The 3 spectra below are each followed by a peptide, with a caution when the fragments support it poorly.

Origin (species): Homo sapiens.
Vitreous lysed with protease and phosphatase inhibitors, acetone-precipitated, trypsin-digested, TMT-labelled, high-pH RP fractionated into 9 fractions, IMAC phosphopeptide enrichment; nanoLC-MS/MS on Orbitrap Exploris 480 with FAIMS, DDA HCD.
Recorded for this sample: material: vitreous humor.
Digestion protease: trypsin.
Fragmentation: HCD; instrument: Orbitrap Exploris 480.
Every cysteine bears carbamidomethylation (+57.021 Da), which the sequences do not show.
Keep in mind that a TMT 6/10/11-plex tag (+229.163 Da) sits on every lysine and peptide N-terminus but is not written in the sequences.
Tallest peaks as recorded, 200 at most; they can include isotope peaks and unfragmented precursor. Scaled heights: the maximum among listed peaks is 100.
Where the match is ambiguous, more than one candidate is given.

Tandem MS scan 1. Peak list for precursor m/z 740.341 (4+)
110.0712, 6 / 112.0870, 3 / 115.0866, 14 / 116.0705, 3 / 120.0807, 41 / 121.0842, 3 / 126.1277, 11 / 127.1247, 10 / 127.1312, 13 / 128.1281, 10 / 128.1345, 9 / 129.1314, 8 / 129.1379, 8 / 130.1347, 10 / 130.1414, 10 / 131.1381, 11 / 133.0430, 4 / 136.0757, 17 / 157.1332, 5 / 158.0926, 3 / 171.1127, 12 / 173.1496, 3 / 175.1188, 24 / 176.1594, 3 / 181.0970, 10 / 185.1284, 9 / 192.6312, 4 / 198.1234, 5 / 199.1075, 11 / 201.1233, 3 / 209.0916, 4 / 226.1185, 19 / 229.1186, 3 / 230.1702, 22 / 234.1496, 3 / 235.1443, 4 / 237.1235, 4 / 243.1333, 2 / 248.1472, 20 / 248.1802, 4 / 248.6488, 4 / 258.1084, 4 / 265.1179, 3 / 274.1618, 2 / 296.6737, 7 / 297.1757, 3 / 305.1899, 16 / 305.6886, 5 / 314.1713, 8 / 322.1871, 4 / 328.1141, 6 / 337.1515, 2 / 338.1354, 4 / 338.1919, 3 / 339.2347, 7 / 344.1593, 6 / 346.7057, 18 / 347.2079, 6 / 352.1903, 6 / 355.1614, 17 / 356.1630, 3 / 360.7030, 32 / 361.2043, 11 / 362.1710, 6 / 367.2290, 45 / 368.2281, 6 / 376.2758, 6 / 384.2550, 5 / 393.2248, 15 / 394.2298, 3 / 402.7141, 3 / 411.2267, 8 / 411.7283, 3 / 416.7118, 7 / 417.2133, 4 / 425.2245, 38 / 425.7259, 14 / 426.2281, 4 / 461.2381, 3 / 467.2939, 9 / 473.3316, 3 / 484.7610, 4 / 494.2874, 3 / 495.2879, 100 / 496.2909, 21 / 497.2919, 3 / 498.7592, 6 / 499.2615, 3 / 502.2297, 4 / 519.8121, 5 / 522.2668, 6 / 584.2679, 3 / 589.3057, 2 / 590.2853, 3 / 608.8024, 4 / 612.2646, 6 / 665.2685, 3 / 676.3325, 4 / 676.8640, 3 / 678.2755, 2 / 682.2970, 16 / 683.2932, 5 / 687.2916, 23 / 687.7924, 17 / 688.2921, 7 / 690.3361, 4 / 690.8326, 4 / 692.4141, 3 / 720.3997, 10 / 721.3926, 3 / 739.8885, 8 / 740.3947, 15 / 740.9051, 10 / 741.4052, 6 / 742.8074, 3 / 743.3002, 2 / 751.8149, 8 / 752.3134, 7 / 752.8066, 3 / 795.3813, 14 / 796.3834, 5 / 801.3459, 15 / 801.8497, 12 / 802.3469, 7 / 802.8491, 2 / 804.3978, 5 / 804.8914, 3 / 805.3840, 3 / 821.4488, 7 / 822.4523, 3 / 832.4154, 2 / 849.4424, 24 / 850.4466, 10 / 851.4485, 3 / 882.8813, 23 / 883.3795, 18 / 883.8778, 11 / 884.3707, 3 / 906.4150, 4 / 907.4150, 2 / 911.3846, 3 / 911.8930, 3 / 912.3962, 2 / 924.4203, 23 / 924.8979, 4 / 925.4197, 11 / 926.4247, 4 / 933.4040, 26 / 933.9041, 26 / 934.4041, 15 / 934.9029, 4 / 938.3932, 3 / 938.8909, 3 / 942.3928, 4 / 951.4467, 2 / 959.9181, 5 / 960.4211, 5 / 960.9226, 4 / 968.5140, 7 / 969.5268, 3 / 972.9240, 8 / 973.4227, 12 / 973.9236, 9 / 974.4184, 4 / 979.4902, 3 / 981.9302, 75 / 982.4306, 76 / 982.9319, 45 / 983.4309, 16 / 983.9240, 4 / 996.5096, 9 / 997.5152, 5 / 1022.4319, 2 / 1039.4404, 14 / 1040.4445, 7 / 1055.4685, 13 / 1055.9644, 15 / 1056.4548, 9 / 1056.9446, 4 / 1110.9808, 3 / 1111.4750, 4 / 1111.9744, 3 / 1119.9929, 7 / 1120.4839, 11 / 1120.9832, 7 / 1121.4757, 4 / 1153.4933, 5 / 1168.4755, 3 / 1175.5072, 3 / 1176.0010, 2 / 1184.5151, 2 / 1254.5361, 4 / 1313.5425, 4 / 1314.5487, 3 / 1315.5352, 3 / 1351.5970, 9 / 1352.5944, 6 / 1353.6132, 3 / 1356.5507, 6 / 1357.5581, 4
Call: HQPQEFPTYVEPTNDEICEAFR with a sodium ion in place of a proton (+21.982 Da); the site is not settled (confidence 0.90)
Peak labels:
m/z 110.0712: H immonium
m/z 112.0870: R-NH3 immonium
m/z 120.0807: F immonium
m/z 121.0842: F immonium isotope
m/z 126.1277: tag reporter
m/z 127.1247: tag reporter
m/z 127.1312: tag reporter
m/z 128.1281: tag reporter
m/z 128.1345: tag reporter
m/z 129.1314: tag reporter
m/z 129.1379: tag reporter
m/z 130.1347: tag reporter
m/z 130.1414: tag reporter
m/z 131.1381: tag reporter
m/z 133.0430: C(cam) immonium
m/z 136.0757: Y immonium
m/z 158.0926: y1-NH3
m/z 171.1127: int. PT-CO
m/z 175.1188: y1
m/z 181.0970: int. PT-H2O
m/z 198.1234: int. QP-CO
m/z 199.1075: int. PT
m/z 226.1185: int. QP
m/z 230.1702: cleaved tag
m/z 237.1235: int. TY-CO
m/z 243.1333: int. EI
m/z 248.1472: b2 2+
m/z 248.6488: b2 2+ isotope
m/z 258.1084: int. QE
m/z 265.1179: int. TY
m/z 296.6737: b3 2+
m/z 297.1757: b3 2+ isotope
m/z 322.1871: y2
m/z 337.1515: int. PQE-H2O
m/z 339.2347: a1
m/z 344.1593: int. PTY-H2O
m/z 352.1903: b4-NH3 2+
m/z 355.1614: int. PQE
m/z 356.1630: int. PQE isotope
m/z 360.7030: b4 2+
m/z 361.2043: b4 2+ isotope
m/z 362.1710: int. PTY
m/z 367.2290: b1
m/z 393.2248: y3
m/z 394.2298: y3 isotope
m/z 416.7118: b5-NH3 2+
m/z 417.2133: b5-NH3 2+ isotope
m/z 425.2245: b5 2+
m/z 425.7259: b5 2+ isotope
m/z 426.2281: b5 2+ 2nd isotope
m/z 461.2381: int. PTYV
m/z 467.2939: a2
m/z 495.2879: b2
m/z 496.2909: b2 isotope
m/z 497.2919: b2 2nd isotope
m/z 498.7592: b6 2+
m/z 499.2615: b6 2+ isotope
m/z 502.2297: int. PQEF
m/z 522.2668: y4
m/z 612.2646: int. PTYVE[Cation:Na]
m/z 665.2685: y5-NH3
m/z 682.2970: y5
m/z 720.3997: b4
m/z 742.8074: y12-H2O 2+
m/z 751.8149: y12 2+
m/z 752.3134: y12 2+ isotope
m/z 795.3813: y6
m/z 796.3834: y6 isotope
m/z 801.3459: y13 2+
m/z 801.8497: y13 2+ isotope
m/z 802.3469: y13 2+ 2nd isotope
m/z 802.8491: y13 2+ 3rd isotope
m/z 821.4488: a5
m/z 822.4523: a5 isotope
m/z 832.4154: b5-NH3
m/z 849.4424: b5
m/z 850.4466: b5 isotope
m/z 851.4485: b5 2nd isotope
m/z 882.8813: y14 2+
m/z 883.3795: y14 2+ isotope
m/z 883.8778: y14 2+ 2nd isotope
m/z 906.4150: y7-H2O
m/z 907.4150: y7-H2O isotope
m/z 924.4203: y7
m/z 924.8979: y15-NH3 2+
m/z 925.4197: y7 isotope
m/z 926.4247: y7 2nd isotope
m/z 933.4040: y15 2+
m/z 933.9041: y15 2+ isotope
m/z 934.4041: y15 2+ 2nd isotope
m/z 934.9029: y15 2+ 3rd isotope
m/z 951.4467: b14-H2O 2+
m/z 968.5140: a6
m/z 972.9240: y16-H2O 2+
m/z 973.4227: y16-NH3 2+
m/z 973.9236: y16-NH3 2+ isotope
m/z 974.4184: y16-NH3 2+ 2nd isotope
m/z 979.4902: b6-NH3
m/z 981.9302: y16 2+
m/z 982.4306: y16 2+ isotope
m/z 982.9319: y16 2+ 2nd isotope
m/z 983.4309: y16 2+ 3rd isotope
m/z 996.5096: b6
m/z 997.5152: b6 isotope
m/z 1022.4319: y8-NH3
m/z 1055.4685: y17 2+
m/z 1055.9644: y17 2+ isotope
m/z 1110.9808: y18-H2O 2+
m/z 1111.4750: y18-H2O 2+ isotope
m/z 1111.9744: y18-H2O 2+ 2nd isotope
m/z 1119.9929: y18 2+
m/z 1153.4933: y9
m/z 1175.5072: y19-NH3 2+
m/z 1176.0010: y19-NH3 2+ isotope
m/z 1254.5361: y10
m/z 1351.5970: y11
m/z 1352.5944: y11 isotope

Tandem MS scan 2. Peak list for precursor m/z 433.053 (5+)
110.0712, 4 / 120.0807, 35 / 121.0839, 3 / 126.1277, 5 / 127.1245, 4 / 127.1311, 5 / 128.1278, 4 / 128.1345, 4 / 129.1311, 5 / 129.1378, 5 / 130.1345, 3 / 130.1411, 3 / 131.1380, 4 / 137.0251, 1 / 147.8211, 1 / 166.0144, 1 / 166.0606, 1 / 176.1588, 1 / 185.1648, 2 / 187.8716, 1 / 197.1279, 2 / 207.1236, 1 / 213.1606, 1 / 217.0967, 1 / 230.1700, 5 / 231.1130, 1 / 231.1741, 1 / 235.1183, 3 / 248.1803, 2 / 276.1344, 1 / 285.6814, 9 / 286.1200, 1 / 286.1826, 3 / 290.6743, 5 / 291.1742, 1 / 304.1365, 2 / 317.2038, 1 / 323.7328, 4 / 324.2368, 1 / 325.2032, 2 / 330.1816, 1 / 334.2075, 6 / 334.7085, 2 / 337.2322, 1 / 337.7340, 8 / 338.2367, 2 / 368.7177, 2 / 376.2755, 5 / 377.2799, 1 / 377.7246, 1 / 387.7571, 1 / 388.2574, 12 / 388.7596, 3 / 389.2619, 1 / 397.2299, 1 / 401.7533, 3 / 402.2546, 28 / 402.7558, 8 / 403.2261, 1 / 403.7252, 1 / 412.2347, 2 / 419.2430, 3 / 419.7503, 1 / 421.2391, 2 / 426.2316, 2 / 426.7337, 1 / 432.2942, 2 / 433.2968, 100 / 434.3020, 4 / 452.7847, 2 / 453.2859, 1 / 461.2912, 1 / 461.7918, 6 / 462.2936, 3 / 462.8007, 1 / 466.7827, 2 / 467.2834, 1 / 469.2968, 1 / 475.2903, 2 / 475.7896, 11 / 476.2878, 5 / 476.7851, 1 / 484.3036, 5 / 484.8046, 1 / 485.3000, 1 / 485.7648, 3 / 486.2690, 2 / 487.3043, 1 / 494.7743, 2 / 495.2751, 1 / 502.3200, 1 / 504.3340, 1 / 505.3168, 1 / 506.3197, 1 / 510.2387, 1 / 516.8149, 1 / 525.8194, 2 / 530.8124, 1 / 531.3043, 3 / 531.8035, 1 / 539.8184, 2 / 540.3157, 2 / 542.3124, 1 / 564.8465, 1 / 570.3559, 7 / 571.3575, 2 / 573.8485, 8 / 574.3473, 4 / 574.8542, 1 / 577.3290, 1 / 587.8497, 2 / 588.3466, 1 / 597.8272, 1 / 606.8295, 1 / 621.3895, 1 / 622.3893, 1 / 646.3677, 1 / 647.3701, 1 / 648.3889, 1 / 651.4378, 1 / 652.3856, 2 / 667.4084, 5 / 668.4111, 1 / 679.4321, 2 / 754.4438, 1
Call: no confident match

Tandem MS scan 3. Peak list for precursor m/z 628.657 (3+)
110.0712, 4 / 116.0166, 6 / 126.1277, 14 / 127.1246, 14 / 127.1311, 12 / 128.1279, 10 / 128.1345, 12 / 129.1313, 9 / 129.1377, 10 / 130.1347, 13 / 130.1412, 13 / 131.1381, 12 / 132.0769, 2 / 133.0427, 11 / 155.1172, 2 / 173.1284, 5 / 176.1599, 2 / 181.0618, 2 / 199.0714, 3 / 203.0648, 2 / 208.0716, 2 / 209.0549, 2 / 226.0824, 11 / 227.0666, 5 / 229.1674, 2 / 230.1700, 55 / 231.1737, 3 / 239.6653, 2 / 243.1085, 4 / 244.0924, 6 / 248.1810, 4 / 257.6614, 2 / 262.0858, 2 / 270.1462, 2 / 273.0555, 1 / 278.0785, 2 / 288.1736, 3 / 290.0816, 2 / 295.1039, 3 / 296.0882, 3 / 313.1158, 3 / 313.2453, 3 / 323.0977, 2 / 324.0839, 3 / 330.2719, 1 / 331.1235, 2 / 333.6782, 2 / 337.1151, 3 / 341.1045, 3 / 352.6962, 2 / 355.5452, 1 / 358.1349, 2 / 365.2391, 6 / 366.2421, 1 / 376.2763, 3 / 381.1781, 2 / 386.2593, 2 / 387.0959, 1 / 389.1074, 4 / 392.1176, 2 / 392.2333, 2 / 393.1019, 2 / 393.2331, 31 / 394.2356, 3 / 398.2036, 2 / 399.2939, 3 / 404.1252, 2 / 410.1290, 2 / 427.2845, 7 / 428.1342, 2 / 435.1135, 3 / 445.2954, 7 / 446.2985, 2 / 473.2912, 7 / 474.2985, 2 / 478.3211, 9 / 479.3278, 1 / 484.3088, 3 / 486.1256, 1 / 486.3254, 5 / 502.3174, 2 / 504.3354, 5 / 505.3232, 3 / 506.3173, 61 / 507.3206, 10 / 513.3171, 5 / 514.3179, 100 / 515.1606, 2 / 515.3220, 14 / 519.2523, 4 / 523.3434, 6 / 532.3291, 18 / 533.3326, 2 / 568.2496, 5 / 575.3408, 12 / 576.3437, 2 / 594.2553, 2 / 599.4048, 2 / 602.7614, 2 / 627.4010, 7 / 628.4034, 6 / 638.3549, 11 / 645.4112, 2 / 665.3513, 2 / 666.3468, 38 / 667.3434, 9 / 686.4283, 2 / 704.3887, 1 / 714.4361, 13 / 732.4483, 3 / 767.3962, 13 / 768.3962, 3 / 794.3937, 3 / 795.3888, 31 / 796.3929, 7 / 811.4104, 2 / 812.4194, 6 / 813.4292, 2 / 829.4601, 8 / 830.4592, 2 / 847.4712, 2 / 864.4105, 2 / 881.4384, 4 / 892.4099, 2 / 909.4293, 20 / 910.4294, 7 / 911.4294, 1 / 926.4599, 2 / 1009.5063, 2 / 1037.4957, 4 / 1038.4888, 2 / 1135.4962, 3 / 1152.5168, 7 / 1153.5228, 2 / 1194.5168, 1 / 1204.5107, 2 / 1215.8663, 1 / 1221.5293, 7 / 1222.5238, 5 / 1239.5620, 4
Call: YICENQDSISS[Dehydrated]K (confidence 0.90)
Peak labels:
m/z 126.1277: tag reporter
m/z 127.1246: tag reporter
m/z 127.1311: tag reporter
m/z 128.1279: tag reporter
m/z 128.1345: tag reporter
m/z 129.1313: tag reporter
m/z 129.1377: tag reporter
m/z 130.1347: tag reporter
m/z 130.1412: tag reporter
m/z 131.1381: tag reporter
m/z 133.0427: C(cam) immonium
m/z 203.0648: int. DS
m/z 226.0824: int. EN-H2O
m/z 230.1700: cleaved tag
m/z 231.1737: cleaved tag isotope
m/z 243.1085: int. NQ
m/z 244.0924: int. EN
m/z 257.6614: y3-H2O 2+
m/z 262.0858: int. CE-CO
m/z 270.1462: int. ISS[Dehydrated]
m/z 290.0816: int. CE
m/z 313.1158: int. QDS-H2O
m/z 331.1235: int. QDS
m/z 358.1349: int. NQD
m/z 365.2391: a1
m/z 366.2421: a1 isotope
m/z 376.2763: y1
m/z 393.2331: b1
m/z 394.2356: b1 isotope
m/z 404.1252: int. CEN
m/z 427.2845: y2-H2O
m/z 445.2954: y2
m/z 446.2985: y2 isotope
m/z 478.3211: a2
m/z 479.3278: a2 isotope
m/z 506.3173: b2
m/z 507.3206: b2 isotope
m/z 514.3179: y3-H2O
m/z 515.3220: y3-H2O isotope
m/z 532.3291: y3
m/z 533.3326: y3 isotope
m/z 627.4010: y4-H2O
m/z 638.3549: a3
m/z 645.4112: y4
m/z 666.3468: b3
m/z 714.4361: y5-H2O
m/z 732.4483: y5
m/z 767.3962: a4
m/z 768.3962: a4 isotope
m/z 795.3888: b4
m/z 796.3929: b4 isotope
m/z 829.4601: y6-H2O
m/z 830.4592: y6-H2O isotope
m/z 847.4712: y6
m/z 881.4384: a5
m/z 892.4099: b5-NH3
m/z 909.4293: b5
m/z 910.4294: b5 isotope
m/z 911.4294: b5 2nd isotope
m/z 1037.4957: b6
m/z 1135.4962: b7-NH3
m/z 1152.5168: b7
m/z 1153.5228: b7 isotope
m/z 1221.5293: b8-H2O
m/z 1222.5238: b8-H2O isotope
m/z 1239.5620: b8